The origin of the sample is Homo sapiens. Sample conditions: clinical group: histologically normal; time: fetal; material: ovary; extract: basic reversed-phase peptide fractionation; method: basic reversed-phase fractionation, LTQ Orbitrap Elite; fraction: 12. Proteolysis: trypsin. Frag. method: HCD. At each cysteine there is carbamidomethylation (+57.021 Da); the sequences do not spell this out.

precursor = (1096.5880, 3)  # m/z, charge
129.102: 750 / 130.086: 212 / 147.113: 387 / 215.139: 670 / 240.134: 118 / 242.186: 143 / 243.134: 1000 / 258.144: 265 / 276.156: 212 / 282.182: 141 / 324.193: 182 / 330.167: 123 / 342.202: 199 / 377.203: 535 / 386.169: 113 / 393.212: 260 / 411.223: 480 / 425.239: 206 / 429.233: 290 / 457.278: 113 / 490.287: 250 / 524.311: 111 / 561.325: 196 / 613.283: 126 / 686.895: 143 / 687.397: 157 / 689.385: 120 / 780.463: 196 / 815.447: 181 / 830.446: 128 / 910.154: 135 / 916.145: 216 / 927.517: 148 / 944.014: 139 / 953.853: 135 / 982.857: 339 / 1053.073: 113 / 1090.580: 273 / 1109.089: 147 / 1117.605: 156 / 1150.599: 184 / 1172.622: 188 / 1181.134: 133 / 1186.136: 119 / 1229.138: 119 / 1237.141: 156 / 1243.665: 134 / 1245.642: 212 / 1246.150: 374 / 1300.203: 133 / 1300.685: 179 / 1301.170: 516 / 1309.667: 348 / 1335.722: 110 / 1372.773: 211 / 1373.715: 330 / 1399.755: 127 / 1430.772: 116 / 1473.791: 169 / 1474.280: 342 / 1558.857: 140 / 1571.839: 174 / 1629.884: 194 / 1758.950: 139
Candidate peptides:
1. ELVSLKQEQQAFKEAADTERLALQALTEK (99%)
Mods: none; Chemical formula: C143H239N39O49; Calculated mass: 3286.7409 Da; Error: +0.4 ppm; Intensity explained: 81%; Protein: Cytoskeleton-associated protein 4 (CKAP4, Q07065); Organism: Homo sapiens; Measured neutral mass: 3286.742 Da; Residues whose order the peaks leave open: E1-L2, A11-F12, A16-D17, T18-A22
Fragment assignments: [(243.134, "b2"), (129.102, "y1-18"), (215.139, "a2"), (377.203, "y3"), (1301.170, "y23-17^2+"), (411.223, "b4-18"), (147.113, "y1"), (1246.150, "y22^2+ 13C"), (1309.667, "y23^2+"), (1474.280, "y26^2+ 13C"), (982.857, "y26^3+"), (1373.715, "y24^2+"), (429.233, "b4"), (1090.580, "precursor-18^3+"), (258.144, "y2-18"), (490.287, "y4"), (276.156, "y2"), (130.086, "y1-17"), (1245.642, "y22^2+"), (1372.773, "y12"), (342.202, "b3"), (561.325, "y5"), (780.463, "b7-18"), (1629.884, "y15"), (1172.622, "y21-17^2+"), (324.193, "b3-18"), (815.447, "y15^2+"), (1300.685, "y23-18^2+"), (1473.791, "y26^2+"), (687.397, "y12^2+ 13C"), (1237.141, "y22-17^2+"), (927.517, "b8"), (686.895, "y12^2+"), (242.186, "int(LK)"), (1558.857, "y14"), (1758.950, "y16"), (944.014, "y17^2+"), (1243.665, "b22^2+"), (1300.203, "b23^2+"), (1181.134, "y21^2+"), (1399.755, "b25^2+"), (689.385, "y6"), (386.169, "int(QEQ)"), (1053.073, "y19^2+"), (457.278, "int(SLKQ)"), (524.311, "b5-18")]